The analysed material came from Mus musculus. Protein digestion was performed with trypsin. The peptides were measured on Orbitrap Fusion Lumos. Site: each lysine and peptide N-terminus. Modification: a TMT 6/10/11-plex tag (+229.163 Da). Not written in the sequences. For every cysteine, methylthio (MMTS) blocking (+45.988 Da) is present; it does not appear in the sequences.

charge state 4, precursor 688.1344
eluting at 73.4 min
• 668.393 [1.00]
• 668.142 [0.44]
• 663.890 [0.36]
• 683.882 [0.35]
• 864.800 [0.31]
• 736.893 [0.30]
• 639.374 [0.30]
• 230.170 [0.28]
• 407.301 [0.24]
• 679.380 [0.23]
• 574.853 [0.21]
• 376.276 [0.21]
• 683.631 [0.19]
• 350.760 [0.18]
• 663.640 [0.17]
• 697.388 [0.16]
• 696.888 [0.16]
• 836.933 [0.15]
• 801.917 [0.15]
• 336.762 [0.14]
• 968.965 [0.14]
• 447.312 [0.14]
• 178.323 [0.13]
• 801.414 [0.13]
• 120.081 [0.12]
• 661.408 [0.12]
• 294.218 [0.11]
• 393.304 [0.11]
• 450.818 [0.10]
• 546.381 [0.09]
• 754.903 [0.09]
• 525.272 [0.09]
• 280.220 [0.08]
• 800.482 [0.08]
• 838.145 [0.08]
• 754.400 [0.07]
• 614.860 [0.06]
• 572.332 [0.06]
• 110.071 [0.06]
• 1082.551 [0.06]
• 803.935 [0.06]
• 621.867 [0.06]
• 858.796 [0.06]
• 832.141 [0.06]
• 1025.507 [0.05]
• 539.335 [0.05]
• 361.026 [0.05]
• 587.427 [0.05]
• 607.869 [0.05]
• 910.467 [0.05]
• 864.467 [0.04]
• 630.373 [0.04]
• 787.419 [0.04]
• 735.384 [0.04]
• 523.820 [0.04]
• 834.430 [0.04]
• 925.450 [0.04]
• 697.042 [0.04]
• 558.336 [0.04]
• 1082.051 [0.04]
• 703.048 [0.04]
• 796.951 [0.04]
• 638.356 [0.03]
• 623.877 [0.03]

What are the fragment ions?
376.276 y1 +K; 447.312 y2 +A; 546.381 y3 +V; 661.408 y4 +D; 539.335 y7 2+ +FIR; 574.853 y8 2+ +A; 639.374 y9 2+ +E; 696.888 y10 2+ +D; 754.400 y11 2+ +D; 803.935 y12 2+ +V; 925.450 y13 2+ +Y(+79.97); 968.965 y14 2+ +S; 1025.507 y15 2+ +L; 1082.051 y16 2+ +L; 587.427 b1 +K; 294.218 b1 2+; 350.760 b2 2+ +L; 407.301 b3 2+ +L; 450.818 b4 2+ +S; 572.332 b5 2+ +Y(+79.97); 621.867 b6 2+ +V; 679.380 b7 2+ +D; 736.893 b8 2+ +D; 801.414 b9 2+ +E; 836.933 b10 2+ +A; 910.467 b11 2+ +F; 697.042 b13 3+ +IR; 735.384 b14 3+ +D; 800.482 y5-NH3; 630.373 y9-H2O 2+; 663.640 parent-H3PO4 4+; 683.631 parent-H2O 4+; 683.882 parent-NH3 4+; 120.081 immonium F; 230.170 tag ion; 663.890 parent-H3PO4 4+ isotope; 697.388 y10 2+ isotope; 754.903 y11 2+ isotope; 801.917 b9 2+ isotope; 1082.551 y16 2+ isotope

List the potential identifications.
KLLSY(+79.97)VDDEAFIRDVAK, high, 99%